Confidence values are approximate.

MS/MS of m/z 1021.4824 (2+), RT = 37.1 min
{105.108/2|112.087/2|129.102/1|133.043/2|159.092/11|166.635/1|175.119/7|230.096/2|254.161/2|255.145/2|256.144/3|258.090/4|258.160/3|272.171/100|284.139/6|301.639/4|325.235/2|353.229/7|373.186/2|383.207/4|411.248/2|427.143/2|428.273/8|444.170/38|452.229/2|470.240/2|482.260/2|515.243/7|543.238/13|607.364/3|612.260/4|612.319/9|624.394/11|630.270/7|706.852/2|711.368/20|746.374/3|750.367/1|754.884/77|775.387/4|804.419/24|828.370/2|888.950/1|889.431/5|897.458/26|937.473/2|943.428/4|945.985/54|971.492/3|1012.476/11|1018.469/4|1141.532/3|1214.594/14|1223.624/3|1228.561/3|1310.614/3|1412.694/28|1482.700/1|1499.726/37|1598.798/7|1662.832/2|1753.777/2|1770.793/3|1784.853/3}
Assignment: C[Carbamidomethyl]PWVSPTPVENC[Trioxidation]PVRPR 90%
Elemental formula: C87H136N26O27S2 | Cleavages seen: 12 of 16
Marked peaks: immonium R-NH3 (112.087); a(1) (133.043); immonium W (159.092); y(1) (175.119); a(2) (230.096); y(2)-H2O (254.161); y(2)-NH3 (255.145); int(PW-CO) (256.144); b(2) (258.090); y(2) (272.171); int(PW) (284.139); int(PVR) (353.229); int(WVS) (373.186); int(PWV) (383.207); y(3)-NH3 (411.248); y(3) (428.273); b(3) (444.170); int(PWVS) (470.240); a(4) (515.243); b(4) (543.238); y(5)-NH3 (607.364); b(5)-H2O (612.260); y(5) (624.394); b(5) (630.270); y(12) 2+ (706.852); y(13) 2+ (750.367); y(6) (775.387); b(7) (828.370); y(7) (889.431); prec-H2O 2+ (1012.476); y(8) (1018.469); y(10) (1214.594); y(12) (1412.694); y(13)-NH3 (1482.700); y(13) (1499.726); y(14) (1598.798); b(15)-NH3 (1753.777); b(15) (1770.793)

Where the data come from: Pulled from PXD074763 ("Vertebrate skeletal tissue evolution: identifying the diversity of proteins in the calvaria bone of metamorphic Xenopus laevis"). The specimen is from Xenopus laevis. Sample conditions: material: calvaria bone (frontoparietal); time: stage NF60 (metamorphic tadpole). The peptides result from digestion with trypsin. Mass spectrometer: Q Exactive HF-X. Fragmentation method: HCD.